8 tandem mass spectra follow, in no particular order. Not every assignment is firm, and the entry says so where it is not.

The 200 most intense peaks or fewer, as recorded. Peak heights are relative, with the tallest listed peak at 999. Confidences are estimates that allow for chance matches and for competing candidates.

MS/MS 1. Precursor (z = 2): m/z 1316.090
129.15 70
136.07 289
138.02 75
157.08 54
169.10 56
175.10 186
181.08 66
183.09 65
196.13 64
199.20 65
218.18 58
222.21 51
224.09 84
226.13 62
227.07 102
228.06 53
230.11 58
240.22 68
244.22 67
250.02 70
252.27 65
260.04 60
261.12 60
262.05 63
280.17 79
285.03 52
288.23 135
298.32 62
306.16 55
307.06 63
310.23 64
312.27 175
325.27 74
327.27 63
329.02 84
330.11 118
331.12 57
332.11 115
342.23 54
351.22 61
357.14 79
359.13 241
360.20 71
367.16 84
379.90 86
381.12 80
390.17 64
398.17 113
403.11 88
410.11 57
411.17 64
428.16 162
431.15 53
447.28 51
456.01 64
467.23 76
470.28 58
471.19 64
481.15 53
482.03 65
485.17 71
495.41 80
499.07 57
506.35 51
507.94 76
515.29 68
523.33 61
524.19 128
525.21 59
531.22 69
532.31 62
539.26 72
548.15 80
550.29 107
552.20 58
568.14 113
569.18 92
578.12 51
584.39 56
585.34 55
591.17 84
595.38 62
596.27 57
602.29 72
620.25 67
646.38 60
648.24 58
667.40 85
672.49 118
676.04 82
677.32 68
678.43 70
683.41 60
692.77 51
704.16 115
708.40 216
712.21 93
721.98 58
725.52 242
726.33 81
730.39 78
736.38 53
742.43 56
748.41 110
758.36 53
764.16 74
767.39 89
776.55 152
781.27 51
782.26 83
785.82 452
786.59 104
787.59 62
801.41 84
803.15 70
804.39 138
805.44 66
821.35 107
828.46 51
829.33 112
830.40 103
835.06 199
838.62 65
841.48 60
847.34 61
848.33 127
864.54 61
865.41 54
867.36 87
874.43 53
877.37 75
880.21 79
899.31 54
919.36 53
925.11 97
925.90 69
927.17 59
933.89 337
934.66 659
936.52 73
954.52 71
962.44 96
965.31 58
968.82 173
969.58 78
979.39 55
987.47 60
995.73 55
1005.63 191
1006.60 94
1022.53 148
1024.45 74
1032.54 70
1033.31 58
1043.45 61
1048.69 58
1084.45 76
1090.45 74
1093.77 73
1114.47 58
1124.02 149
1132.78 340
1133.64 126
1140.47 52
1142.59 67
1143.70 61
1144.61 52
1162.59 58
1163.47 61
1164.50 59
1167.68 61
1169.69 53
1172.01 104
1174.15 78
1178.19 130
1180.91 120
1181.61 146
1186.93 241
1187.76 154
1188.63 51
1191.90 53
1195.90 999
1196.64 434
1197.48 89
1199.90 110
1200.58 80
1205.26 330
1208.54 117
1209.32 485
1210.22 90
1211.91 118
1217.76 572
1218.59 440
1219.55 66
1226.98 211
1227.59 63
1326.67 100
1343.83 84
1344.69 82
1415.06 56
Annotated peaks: none made
Hits: unassigned

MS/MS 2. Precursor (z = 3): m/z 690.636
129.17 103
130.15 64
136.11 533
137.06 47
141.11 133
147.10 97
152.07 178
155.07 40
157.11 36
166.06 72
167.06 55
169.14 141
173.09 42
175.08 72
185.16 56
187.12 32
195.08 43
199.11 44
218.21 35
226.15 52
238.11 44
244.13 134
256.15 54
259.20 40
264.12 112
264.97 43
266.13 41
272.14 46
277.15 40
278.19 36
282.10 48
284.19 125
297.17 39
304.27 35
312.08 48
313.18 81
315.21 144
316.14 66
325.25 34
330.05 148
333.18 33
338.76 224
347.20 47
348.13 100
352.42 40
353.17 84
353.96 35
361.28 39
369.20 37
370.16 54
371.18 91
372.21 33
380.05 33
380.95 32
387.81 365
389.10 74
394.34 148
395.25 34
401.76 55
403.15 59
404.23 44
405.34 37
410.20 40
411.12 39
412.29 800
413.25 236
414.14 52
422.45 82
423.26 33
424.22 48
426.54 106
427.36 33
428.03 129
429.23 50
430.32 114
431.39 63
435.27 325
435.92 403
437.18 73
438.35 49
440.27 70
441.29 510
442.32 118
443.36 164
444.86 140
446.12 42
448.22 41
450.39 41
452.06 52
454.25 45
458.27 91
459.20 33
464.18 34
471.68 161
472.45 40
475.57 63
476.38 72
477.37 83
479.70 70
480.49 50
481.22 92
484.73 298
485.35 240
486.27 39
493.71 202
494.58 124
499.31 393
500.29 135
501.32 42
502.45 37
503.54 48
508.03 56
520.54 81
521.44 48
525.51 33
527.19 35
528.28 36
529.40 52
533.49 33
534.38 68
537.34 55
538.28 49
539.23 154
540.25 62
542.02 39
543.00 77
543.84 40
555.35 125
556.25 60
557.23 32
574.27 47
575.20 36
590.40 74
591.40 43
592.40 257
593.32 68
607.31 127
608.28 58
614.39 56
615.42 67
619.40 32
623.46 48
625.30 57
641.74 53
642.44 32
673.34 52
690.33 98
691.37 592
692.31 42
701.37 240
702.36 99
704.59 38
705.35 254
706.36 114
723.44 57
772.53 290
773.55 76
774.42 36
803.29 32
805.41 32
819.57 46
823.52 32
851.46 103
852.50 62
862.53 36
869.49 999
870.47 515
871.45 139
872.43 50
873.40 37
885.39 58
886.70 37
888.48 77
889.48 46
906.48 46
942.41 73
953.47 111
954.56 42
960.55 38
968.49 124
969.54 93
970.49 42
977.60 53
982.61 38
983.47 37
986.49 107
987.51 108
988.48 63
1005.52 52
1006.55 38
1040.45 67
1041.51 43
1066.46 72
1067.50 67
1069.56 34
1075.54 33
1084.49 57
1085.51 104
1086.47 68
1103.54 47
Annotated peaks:
y1 147.10
y2 218.21
y3 315.21
y4 412.29
y5 499.31
y6 614.39
y7 701.37
y8 772.53
y9 869.49
y9++ 435.27
y10 968.49
y10++ 484.73
y11 1069.56
b2 244.13
b4 539.23
b6 803.29
y9-H2O 851.46
b3-H3PO4 313.18
b4-H3PO4 441.29
b6-H3PO4 705.35
b6-H3PO4++ 353.17
b10-H3PO4 1103.54
b10-H2O++ 592.40
b18-H2O++ 953.47
a1 or y1-H2O 129.17
y4 13C 413.25
b4-H3PO4 13C 442.32
y5 13C 500.29
b4 13C 540.25
y7 13C 702.36
b6-H3PO4 13C 706.36
y8 13C 773.55
y9-H2O 13C 852.50
y9 13C 870.47
y10 13C 969.54
Hits: {"RSS(+79.97)QPS(+79.97)PTTVPASDSPPAK": "65%", "RS(+79.97)SQPS(+79.97)PTTVPASDSPPAK": "15%", "RSSQPS(+79.97)PT(+79.97)TVPASDSPPAK": "10%"}

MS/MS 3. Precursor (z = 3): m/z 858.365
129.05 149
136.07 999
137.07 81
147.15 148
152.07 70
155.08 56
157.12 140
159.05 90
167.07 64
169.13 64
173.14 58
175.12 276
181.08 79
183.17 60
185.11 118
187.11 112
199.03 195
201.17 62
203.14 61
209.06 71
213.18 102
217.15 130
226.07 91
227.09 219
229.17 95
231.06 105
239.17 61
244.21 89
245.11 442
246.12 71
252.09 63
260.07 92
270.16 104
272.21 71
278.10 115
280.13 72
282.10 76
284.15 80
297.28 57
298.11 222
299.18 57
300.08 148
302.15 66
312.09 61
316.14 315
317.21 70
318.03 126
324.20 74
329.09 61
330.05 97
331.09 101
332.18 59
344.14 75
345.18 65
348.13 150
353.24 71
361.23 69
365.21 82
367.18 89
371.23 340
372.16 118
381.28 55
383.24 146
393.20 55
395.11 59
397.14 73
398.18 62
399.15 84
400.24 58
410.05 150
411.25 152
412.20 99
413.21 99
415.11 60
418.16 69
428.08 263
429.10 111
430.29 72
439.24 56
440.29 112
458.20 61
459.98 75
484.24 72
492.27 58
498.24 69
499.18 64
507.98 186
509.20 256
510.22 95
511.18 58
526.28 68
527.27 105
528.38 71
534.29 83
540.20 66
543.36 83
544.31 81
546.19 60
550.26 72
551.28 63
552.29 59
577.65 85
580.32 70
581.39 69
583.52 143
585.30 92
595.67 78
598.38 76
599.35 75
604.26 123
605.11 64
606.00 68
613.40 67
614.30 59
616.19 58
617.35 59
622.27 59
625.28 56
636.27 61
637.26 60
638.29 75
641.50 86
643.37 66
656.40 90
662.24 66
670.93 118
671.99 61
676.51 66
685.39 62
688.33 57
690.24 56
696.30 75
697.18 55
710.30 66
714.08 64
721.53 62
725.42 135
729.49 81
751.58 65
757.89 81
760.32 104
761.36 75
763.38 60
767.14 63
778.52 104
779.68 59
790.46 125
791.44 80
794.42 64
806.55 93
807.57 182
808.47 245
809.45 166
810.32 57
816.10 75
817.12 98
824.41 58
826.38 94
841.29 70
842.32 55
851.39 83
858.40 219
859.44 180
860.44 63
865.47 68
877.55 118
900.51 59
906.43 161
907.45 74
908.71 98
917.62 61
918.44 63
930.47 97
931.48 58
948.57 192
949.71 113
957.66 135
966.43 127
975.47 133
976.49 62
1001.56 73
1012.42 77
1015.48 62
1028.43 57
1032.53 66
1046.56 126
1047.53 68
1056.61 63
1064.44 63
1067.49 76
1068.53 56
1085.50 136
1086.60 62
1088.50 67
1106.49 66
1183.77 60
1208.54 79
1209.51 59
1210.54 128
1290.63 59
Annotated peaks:
y1 175.12
y3 371.23
y5 625.28
y6 696.30
y7 809.45
y8 906.43
b2 245.11
b3 316.14
b11 1106.49
y1-H2O 157.12
y4-H3PO4 440.29
y5-H3PO4 527.27
y6-H3PO4 598.38
y8-H3PO4 808.47
y10-H3PO4 1046.56
b2-H2O 227.09
b3-H2O 298.11
b4-H2O 411.25
b11-H2O 1088.50
a2 217.15
y3 13C 372.16
y7 13C 810.32
y8 13C 907.45
y10-H3PO4 13C 1047.53
Hits: {"EDALDDSVSSSSVHAS(+79.97)PLASS(+79.97)PVR": "90%", "EDALDDSVSSSSVHAS(+79.97)PLAS(+79.97)SPVR": "5%"}
Monoisotopic mass: 2572.0731 Da | Matched intensity: 19%

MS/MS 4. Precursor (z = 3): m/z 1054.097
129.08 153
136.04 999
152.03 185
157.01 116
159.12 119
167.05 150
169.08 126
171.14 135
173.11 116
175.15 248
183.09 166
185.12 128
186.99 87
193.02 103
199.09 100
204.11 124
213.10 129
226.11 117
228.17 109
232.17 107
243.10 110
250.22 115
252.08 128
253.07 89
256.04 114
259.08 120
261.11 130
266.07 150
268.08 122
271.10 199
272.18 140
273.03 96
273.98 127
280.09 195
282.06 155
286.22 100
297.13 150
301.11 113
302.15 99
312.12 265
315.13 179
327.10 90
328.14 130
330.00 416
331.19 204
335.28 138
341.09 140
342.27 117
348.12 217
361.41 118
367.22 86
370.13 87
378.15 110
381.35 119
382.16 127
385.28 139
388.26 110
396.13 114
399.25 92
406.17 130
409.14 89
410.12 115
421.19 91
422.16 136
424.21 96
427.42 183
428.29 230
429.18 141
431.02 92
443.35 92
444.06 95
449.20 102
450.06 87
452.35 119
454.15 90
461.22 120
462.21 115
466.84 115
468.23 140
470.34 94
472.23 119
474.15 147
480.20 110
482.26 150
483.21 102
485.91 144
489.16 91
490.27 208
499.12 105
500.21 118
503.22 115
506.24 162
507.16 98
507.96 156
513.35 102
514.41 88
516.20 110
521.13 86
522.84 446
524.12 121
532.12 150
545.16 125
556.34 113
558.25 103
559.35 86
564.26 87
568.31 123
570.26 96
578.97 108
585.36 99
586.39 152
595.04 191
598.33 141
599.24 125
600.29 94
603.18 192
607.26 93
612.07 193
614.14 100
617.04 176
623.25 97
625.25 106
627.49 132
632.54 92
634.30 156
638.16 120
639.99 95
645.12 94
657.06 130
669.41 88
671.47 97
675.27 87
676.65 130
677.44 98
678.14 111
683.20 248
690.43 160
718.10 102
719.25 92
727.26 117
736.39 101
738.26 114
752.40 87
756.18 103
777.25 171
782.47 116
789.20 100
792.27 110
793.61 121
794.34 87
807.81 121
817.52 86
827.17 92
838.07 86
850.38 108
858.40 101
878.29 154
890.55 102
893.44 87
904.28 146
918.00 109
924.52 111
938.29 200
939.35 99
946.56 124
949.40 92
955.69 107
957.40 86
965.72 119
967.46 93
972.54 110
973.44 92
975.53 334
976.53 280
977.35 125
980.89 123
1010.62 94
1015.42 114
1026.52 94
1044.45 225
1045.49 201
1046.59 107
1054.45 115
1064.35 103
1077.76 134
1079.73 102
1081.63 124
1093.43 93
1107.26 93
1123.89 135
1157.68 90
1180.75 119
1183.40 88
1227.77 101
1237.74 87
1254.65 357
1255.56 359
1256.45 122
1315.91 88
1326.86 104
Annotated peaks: none made
Hits: none found

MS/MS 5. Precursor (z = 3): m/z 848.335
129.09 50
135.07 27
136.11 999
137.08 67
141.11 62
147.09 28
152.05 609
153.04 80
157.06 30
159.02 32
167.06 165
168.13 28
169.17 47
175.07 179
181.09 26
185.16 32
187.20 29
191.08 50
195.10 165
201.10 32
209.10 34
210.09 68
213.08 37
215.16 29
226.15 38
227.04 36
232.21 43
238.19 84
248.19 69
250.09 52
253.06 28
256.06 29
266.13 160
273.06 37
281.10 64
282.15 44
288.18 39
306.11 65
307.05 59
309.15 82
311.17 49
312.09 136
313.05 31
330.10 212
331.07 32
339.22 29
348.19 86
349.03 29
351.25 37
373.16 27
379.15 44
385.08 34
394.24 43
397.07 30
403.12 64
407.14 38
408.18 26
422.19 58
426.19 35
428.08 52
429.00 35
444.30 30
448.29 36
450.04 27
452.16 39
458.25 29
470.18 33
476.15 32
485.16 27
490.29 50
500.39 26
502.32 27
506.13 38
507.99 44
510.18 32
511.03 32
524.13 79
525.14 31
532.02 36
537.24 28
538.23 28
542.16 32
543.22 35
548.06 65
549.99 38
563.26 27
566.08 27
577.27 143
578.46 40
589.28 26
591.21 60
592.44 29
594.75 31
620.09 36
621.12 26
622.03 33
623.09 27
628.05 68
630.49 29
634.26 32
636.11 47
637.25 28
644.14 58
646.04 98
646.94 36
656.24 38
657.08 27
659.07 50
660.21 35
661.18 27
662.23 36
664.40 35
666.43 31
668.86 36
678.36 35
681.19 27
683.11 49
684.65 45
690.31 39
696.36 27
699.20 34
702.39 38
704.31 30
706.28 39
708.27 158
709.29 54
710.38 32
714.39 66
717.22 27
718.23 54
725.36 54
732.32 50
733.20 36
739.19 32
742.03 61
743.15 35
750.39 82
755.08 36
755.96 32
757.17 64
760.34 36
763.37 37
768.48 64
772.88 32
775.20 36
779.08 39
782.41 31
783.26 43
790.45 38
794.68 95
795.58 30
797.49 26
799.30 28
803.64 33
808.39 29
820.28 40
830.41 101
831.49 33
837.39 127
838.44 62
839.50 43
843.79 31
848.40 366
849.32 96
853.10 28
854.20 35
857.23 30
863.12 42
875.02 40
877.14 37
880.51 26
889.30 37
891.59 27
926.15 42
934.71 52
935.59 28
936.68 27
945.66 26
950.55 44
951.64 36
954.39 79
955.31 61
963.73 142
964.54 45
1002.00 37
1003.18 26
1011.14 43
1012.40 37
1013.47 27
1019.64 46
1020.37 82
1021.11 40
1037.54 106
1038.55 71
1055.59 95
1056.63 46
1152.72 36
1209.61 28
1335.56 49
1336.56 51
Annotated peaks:
y1 175.07
y4 490.29
y5 577.27
y6 708.27
y7 837.39
b4 407.14
y13-H3PO4 1335.56
y19-H3PO4++ 963.73
y21-H3PO4++ 1055.59
b3-H3PO4 238.19
b4-H3PO4 309.15
b5-H3PO4 422.19
b9-H3PO4 760.34
a9 830.41
y5 13C 578.46
y6 13C 709.29
y7 13C 838.44
y13-H3PO4 13C 1336.56
Hits: {"AS(+79.97)PALGSGHHDGSGDS(+79.97)LEMSSLDR": "45%", "AS(+79.97)PALGSGHHDGS(+79.97)GDSLEMSSLDR": "45%", "AS(+79.97)PALGS(+79.97)GHHDGSGDSLEMSSLDR": "10%"}

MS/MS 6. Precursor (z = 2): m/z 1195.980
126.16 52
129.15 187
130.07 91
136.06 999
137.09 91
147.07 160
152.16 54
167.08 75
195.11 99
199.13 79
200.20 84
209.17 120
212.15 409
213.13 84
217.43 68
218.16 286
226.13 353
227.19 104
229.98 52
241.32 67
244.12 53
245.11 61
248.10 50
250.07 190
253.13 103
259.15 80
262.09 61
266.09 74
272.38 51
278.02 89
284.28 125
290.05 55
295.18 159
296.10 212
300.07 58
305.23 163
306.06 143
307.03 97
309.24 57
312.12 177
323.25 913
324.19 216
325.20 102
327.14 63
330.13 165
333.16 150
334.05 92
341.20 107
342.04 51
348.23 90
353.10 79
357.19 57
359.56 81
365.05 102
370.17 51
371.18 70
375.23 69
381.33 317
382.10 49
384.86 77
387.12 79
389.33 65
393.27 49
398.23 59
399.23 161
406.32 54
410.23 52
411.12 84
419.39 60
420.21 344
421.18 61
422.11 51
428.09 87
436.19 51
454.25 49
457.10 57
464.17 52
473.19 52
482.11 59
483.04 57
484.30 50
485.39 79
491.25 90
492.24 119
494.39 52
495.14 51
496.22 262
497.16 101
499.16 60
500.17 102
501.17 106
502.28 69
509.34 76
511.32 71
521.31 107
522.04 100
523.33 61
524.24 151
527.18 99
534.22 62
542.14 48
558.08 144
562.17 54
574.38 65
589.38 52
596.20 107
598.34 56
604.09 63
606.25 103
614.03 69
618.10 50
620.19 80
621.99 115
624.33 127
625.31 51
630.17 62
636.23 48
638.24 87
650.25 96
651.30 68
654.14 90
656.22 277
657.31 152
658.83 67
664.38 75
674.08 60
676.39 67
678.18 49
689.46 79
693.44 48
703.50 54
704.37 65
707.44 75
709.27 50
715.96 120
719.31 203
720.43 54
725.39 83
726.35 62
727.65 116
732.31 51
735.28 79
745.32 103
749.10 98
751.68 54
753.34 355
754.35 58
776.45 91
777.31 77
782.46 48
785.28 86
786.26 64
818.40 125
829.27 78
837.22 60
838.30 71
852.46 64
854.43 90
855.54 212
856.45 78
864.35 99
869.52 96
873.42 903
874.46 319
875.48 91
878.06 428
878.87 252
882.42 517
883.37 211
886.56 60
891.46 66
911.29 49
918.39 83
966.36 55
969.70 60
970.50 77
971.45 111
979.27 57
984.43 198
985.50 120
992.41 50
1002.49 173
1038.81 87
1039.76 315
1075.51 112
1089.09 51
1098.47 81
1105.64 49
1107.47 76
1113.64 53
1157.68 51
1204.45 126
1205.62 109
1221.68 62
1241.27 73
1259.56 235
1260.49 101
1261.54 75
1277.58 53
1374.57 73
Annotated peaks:
y1 147.07
y2 218.16
y3 333.16
y4 420.21
y6 650.25
y9 971.45
y20++ 1039.76
b4 411.12
b6 636.23
y1-H2O 129.15
y7-H3PO4 719.31
y9-H3PO4 873.42
y10-H3PO4 1002.49
y13-H3PO4 1259.56
y14-H3PO4 1374.57
y18-H3PO4++ 878.06
b2-H2O 199.13
b3-H2O 296.10
b4-H2O 393.27
a5 511.32
a9 891.46
y5 or b5-H2O 521.31
y8-H3PO4 or a8 776.45
y4 13C 421.18
y7-H3PO4 13C 720.43
y13-H3PO4 13C 1260.49
Hits: {"ESPPQPPADDGAEEPGS(+79.97)ETSDAK": "80%", "ESPPQPPADDGAEEPGSET(+79.97)SDAK": "10%", "ESPPQPPADDGAEEPGSETS(+79.97)DAK": "5%"}

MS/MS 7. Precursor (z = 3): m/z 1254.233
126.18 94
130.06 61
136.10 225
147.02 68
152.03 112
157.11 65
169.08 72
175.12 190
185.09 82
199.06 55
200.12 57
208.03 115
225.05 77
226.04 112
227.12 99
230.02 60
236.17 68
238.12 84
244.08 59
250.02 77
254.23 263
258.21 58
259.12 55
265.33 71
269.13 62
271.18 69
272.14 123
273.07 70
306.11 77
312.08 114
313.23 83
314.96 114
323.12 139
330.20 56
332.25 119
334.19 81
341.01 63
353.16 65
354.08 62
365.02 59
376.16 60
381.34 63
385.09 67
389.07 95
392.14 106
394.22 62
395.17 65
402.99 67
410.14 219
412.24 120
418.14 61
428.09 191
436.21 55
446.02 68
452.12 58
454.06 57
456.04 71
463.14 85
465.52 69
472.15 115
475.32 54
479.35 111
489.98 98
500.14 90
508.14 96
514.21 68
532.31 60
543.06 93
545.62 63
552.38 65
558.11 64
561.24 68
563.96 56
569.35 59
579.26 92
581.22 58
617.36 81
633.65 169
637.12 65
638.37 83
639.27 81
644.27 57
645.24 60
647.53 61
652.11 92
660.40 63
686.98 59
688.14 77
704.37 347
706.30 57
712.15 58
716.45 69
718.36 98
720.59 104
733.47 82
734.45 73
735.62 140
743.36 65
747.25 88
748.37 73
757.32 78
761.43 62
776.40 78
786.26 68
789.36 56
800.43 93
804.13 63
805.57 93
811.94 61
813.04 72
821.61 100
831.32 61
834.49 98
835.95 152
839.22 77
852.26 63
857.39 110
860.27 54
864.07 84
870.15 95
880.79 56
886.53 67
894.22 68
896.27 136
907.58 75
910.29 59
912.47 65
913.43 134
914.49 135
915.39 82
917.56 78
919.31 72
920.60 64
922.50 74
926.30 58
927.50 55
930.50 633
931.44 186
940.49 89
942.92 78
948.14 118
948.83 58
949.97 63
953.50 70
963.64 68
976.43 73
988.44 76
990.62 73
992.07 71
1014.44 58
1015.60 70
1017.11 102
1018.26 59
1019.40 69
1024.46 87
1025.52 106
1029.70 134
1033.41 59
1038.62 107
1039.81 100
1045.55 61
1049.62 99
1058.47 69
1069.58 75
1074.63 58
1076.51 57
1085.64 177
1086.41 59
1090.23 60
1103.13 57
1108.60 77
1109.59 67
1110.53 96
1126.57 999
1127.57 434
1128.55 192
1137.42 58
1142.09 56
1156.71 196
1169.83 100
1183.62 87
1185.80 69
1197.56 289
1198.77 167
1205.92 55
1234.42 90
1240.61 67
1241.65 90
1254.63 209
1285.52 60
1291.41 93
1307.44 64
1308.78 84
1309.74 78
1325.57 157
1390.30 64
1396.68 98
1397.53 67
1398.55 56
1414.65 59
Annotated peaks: none made
Hits: not identified

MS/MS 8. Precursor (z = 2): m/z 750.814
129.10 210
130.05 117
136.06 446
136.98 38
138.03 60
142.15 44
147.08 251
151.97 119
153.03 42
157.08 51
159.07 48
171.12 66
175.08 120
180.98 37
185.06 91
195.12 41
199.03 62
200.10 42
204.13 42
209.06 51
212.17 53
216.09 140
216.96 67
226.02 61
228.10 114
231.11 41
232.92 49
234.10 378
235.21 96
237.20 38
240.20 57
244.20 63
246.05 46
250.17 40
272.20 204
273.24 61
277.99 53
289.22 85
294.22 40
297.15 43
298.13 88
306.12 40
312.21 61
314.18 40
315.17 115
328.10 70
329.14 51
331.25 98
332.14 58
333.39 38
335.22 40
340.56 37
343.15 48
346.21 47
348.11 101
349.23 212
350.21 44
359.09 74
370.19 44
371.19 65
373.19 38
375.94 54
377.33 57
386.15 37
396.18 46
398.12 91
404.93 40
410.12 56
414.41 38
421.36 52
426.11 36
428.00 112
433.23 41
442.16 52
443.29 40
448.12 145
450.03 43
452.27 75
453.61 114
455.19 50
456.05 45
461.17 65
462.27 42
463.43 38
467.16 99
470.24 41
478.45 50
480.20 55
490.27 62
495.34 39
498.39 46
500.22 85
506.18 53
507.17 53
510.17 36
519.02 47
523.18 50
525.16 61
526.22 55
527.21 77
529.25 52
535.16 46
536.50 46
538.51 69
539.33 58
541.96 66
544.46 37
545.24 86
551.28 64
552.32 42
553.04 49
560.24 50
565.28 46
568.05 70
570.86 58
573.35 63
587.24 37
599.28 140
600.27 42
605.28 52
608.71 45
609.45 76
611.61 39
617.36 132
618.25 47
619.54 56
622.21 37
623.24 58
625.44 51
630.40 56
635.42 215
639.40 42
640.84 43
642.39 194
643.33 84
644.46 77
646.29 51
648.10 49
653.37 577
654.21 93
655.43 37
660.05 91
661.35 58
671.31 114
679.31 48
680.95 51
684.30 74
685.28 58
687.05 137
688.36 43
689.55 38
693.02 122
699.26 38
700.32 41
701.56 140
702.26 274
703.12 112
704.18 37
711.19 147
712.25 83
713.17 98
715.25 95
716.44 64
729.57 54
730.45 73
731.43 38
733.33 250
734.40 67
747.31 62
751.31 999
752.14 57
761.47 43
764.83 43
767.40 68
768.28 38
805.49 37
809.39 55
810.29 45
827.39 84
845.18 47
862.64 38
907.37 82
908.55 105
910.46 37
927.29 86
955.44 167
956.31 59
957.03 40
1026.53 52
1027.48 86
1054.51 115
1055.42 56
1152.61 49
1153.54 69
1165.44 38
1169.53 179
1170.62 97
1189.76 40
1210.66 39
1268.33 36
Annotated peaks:
y1 147.08
y2 234.10
y3 349.23
y4 448.12
b2 228.10
b3 315.17
b5 545.24
b7 827.39
b3-H2O 297.15
b3-NH3 298.13
b4-H2O 398.12
b6-H2O 642.39
b9-H3PO4 955.44
b10-H3PO4 1054.51
b11-H3PO4 1169.53
a1 129.10
prec-H3PO4++ 702.26
y3 13C 350.21
b6-H2O 13C 643.33
b10-H3PO4 13C 1055.42
b11-H3PO4 13C 1170.62
Hits: {"RASTEDS(+79.97)PEVDSK": "99%"}
Monoisotopic mass: 1499.6141 Da | Matched intensity: 19%

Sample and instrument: Taxon: Mus musculus. Instrument | Orbitrap Fusion Lumos. Expect fragment mass errors of up to 0.5 m/z.